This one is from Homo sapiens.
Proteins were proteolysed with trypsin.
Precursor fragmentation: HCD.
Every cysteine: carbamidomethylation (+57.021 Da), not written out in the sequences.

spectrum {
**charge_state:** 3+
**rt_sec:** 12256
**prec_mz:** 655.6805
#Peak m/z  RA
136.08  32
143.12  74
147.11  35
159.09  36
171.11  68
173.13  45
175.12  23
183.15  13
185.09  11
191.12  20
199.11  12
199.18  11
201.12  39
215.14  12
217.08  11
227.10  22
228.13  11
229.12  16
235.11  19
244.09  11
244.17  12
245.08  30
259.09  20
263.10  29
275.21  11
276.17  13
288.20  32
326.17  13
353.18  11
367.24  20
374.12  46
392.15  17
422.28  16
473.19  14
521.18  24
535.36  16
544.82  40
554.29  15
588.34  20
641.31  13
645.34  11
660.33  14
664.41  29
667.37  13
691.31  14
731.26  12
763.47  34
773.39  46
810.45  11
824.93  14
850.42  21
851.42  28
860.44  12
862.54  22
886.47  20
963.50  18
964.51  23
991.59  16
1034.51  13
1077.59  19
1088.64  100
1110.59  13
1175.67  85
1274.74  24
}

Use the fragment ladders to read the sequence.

The precursor is at m/z 655.6805, its charge is 3+, and its neutral mass is 1964.020 Da.

y ions read from the C-terminal end; the starting point is water plus a proton (19.018):
y1 147.11: +128.09 = K
y2 275.21: +128.10 = K
y3 422.28: +147.07 = F
y4 535.36: +113.08 = L/I
y5 664.41: +129.05 = E
y6 763.47: +99.06 = V
y7 862.54: +99.07 = V
y8 991.59: +129.05 = E
y9 1088.64: +97.05 = P
y10 1175.67: +87.03 = S
y11 1274.74: +99.07 = V
Delta mass, final y ion to intact peptide (MH+): 690.29 = a gap that this step does not resolve

Sequence with mass gaps: [gap 690.29]VSPEVVELFKK. Mass does not tell L from I, so L stands for either.

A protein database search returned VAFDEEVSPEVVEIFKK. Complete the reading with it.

690.29: VAFDEE, 690.286 by calculation
Whole peptide: calculated 1964.014 Da, measured 1964.020.

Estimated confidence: 99%
Labelled peaks: 147.11 y1, 275.21 y2, 422.28 y3, 535.36 y4, 664.41 y5, 763.47 y6, 862.54 y7, 991.59 y8, 1088.64 y9, 544.82 y9(2+), 1175.67 y10, 588.34 y10(2+), 1274.74 y11, 171.11 b2, 143.12 a2, 326.17 int(PEV), 374.12 int(DEE), 392.15 int(FDE), 473.19 int(DEEV), 554.29 int(PEVVE), 667.37 int(PEVVEI)